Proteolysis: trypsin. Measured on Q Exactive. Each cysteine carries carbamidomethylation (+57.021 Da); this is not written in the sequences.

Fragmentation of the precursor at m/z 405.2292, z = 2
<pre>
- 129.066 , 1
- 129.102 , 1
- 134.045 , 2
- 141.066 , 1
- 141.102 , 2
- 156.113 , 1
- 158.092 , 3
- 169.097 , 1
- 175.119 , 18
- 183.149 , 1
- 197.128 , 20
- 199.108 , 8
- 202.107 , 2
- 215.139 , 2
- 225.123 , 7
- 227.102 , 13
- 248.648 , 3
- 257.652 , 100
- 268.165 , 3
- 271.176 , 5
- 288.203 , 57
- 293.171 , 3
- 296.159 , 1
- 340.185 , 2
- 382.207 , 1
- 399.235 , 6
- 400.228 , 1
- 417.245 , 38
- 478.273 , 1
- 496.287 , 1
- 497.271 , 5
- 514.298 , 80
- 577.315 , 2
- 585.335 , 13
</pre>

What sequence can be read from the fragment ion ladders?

The precursor at m/z 405.2292 with charge 2+ has a neutral mass of 808.444 Da.

Here is the y series, read from the C-terminus and starting from water plus a proton (19.018):
y1 175.119: +156.101 = R
y2 288.203: +113.084 = L/I
y3 417.245: +129.042 = E
y4 514.298: +97.053 = P
y5 585.335: +71.037 = A
From the last y ion up to MH+: 224.12 = a stretch of undetermined residues

Reading from the N-terminal end, the b series starts at a proton (1.007):
b(n) 225.123: +224.116 = a stretch of undetermined residues
b(n) 296.159: +71.036 = A

Reading, N- to C-terminus: [224.116]APELR (unresolved stretches are given as masses). L stands for leucine or isoleucine, which have the same mass.

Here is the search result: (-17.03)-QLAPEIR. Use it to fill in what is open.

- (-17.03)-QL: calculated 224.116, observed 224.116
Calculated mass 808.444 Da; observed 808.444 Da.

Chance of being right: 99%
Peak assignments:
mz,ion
141.102,internal AP-28
158.092,y1-17
169.097,internal AP
175.119,y1
197.128,a2
199.108,internal PE-28
225.123,b2
227.102,internal PE
248.648,y4-18^2
257.652,y4^2
268.165,a3
271.176,y2-17
288.203,y2
293.171,y5^2
296.159,b3
340.185,internal PEI
399.235,y3-18
417.245,y3
496.287,y4-18
497.271,y4-17
514.298,y4
585.335,y5